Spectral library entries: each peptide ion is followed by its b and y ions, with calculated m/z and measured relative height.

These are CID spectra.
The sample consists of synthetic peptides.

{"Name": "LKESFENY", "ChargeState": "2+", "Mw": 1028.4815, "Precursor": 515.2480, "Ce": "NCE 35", "mz": [182.081, 242.186, 296.124, 367.690, 371.229, 425.167, 458.261, 458.706, 572.235, 605.329, 659.267, 734.372, 788.310, 848.415, 916.405], "intensity": [61, 55, 51, 7, 13, 59, 42, 8, 31, 55, 13, 86, 100, 97, 17], "label": ["y1", "b2", "y2", "b6^2", "b3", "y3", "b4", "y7^2", "y4", "b5", "y5", "b6", "y6", "b7", "y7"]}

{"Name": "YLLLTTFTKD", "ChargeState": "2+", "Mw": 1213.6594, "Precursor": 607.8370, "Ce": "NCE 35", "mz": [262.140, 277.155, 363.187, 390.239, 469.763, 503.323, 510.256, 526.305, 541.318, 705.418, 712.351, 825.435, 852.487, 938.519, 953.534, 1051.603, 1081.629], "intensity": [8, 42, 8, 37, 5, 26, 16, 3, 21, 8, 55, 53, 5, 100, 16, 3, 8], "label": ["y2", "b2", "y3", "b3", "y8^2", "b4", "y4", "y9^2", "b9^2", "b6", "y6", "y7", "b7", "y8", "b8", "y9", "b9"]}

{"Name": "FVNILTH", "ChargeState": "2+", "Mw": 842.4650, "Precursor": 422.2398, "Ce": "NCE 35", "mz": [156.077, 247.144, 257.124, 361.187, 370.208, 474.271, 483.293, 587.355, 597.336, 696.404], "intensity": [2, 35, 5, 9, 14, 6, 10, 3, 100, 3], "label": ["y1", "b2", "y2", "b3", "y3", "b4", "y4", "b5", "y5", "y6"]}

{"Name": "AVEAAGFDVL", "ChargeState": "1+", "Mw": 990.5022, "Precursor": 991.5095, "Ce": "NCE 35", "mz": [442.230, 499.251, 550.287, 621.324, 646.320, 692.361, 761.346, 821.404, 860.415, 920.472], "intensity": [2, 2, 1, 5, 14, 4, 23, 3, 100, 1], "label": ["b5", "b6", "y5", "y6", "b7", "y7", "b8", "y8", "b9", "y9"]}

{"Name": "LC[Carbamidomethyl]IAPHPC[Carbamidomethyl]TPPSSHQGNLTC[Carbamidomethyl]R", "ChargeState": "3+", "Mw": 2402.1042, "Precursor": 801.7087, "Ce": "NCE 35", "mz": [274.122, 332.166, 346.681, 360.677, 387.206, 395.207, 424.706, 436.197, 458.243, 475.223, 493.235, 525.747, 536.751, 549.281, 555.296, 574.273, 580.267, 628.794, 663.324, 666.315, 677.320, 692.355, 709.831, 720.346, 727.844, 778.361, 789.408, 807.859, 842.390, 848.404, 856.386, 870.901, 924.915, 927.922, 949.438, 973.441, 984.464, 985.463, 1008.960, 1034.988, 1050.486, 1065.502, 1072.495, 1115.004, 1145.517, 1147.539, 1159.527, 1256.580, 1331.624, 1353.633, 1418.656, 1454.681, 1711.764], "intensity": [11, 2, 3, 2, 9, 3, 4, 5, 8, 5, 6, 10, 3, 4, 4, 2, 2, 4, 13, 2, 34, 18, 11, 26, 10, 10, 4, 2, 25, 20, 83, 5, 6, 2, 2, 100, 6, 6, 28, 5, 8, 41, 7, 3, 5, 2, 3, 3, 4, 5, 3, 2, 1], "label": ["b2", "y5^2", "b6^2", "y6^2", "b3", "b7^2", "y7^2", "y3", "b4", "b8^2", "y8^2", "b9^2", "y9^2", "y4", "b5", "b10^2", "y10^2", "y11^2", "y5", "b12^2", "y12^2", "b6", "b13^2", "y6", "y13^2", "b14^2", "b7", "y14^2", "b15^2", "y7", "y15^2", "b16^2", "y16^2", "b17^2", "b8", "y17^2", "b18^2", "y8", "y18^2", "b19^2", "b9", "y19^2", "y9", "b20^2", "y20^2", "b10", "y10", "y11", "b12", "y12", "b13", "y13", "y15"]}

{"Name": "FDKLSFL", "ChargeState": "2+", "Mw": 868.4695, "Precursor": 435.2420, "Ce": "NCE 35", "mz": [132.102, 252.644, 263.103, 279.170, 366.202, 369.695, 391.198, 479.286, 504.282, 591.314, 607.381, 722.408, 738.382], "intensity": [18, 1, 34, 27, 8, 16, 8, 4, 11, 28, 71, 28, 100], "label": ["y1", "b4^2", "b2", "y2", "y3", "b6^2", "b3", "y4", "b4", "b5", "y5", "y6", "b6"]}

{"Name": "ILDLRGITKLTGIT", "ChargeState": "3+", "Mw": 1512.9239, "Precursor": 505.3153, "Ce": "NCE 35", "mz": [227.175, 342.202, 391.219, 586.872, 611.388, 612.887, 632.398, 641.398, 644.385, 668.409, 697.940, 700.927, 733.445, 781.493, 882.541], "intensity": [11, 3, 3, 9, 2, 3, 1, 4, 87, 1, 100, 20, 4, 6, 5], "label": ["b2", "b3", "y4", "y11^2", "b5", "b11^2", "y6", "b12^2", "y12^2", "b6", "b13^2", "y13^2", "y7", "b7", "b8"]}

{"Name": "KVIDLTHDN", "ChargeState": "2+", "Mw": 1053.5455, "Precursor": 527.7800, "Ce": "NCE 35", "mz": [228.171, 243.601, 248.088, 285.186, 300.143, 335.710, 341.255, 357.656, 385.147, 404.240, 414.198, 456.282, 461.753, 463.733, 486.194, 569.366, 599.278, 670.413, 714.305, 807.472, 827.389, 922.499, 926.458], "intensity": [9, 1, 6, 2, 3, 1, 12, 3, 20, 12, 7, 33, 100, 13, 32, 19, 35, 21, 36, 20, 82, 5, 52], "label": ["b2", "y4^2", "y2", "b5^2", "y5^2", "b6^2", "b3", "y6^2", "y3", "b7^2", "y7^2", "b4", "b8^2", "y8^2", "y4", "b5", "y5", "b6", "y6", "b7", "y7", "b8", "y8"]}

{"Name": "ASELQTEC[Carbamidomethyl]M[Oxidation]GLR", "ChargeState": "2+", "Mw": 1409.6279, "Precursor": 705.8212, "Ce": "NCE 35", "mz": [288.119, 345.224, 401.203, 492.260, 505.723, 529.262, 562.265, 626.787, 630.309, 652.291, 670.303, 759.352, 781.333, 882.381, 919.383, 1010.439, 1066.418, 1123.439, 1236.524], "intensity": [11, 10, 18, 11, 5, 16, 18, 9, 9, 50, 5, 8, 40, 100, 3, 52, 5, 13, 11], "label": ["b3", "y3", "b4", "y4", "y8^2", "b5", "y9^2", "y10^2", "b6", "y5", "y11^2", "b7", "y6", "y7", "b8", "y8", "b9", "b10", "b11"]}

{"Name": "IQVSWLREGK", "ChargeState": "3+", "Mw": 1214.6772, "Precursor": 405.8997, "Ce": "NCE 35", "mz": [204.134, 242.150, 341.218, 394.724, 438.240, 487.775, 506.782, 551.804, 602.362], "intensity": [4, 16, 2, 9, 11, 100, 5, 27, 1], "label": ["y2", "b2", "b3", "y6^2", "y7^2", "y8^2", "b8^2", "y9^2", "y5"]}

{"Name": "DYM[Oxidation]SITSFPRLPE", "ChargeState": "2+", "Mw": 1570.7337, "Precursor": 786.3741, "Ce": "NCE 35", "mz": [245.113, 358.197, 426.133, 513.165, 514.298, 611.351, 626.249, 647.329, 664.321, 712.848, 727.297, 728.861, 758.420, 814.329, 845.452, 946.499, 961.397, 1058.450, 1059.583, 1146.615, 1214.551, 1327.635], "intensity": [11, 2, 4, 3, 6, 100, 8, 6, 7, 5, 10, 4, 29, 5, 21, 68, 20, 2, 4, 6, 5, 37], "label": ["y2", "y3", "b3", "b4", "y4", "y5", "b5", "y11^2", "b11^2", "b12^2", "b6", "y12^2", "y6", "b7", "y7", "y8", "b8", "b9", "y9", "y10", "b10", "b11"]}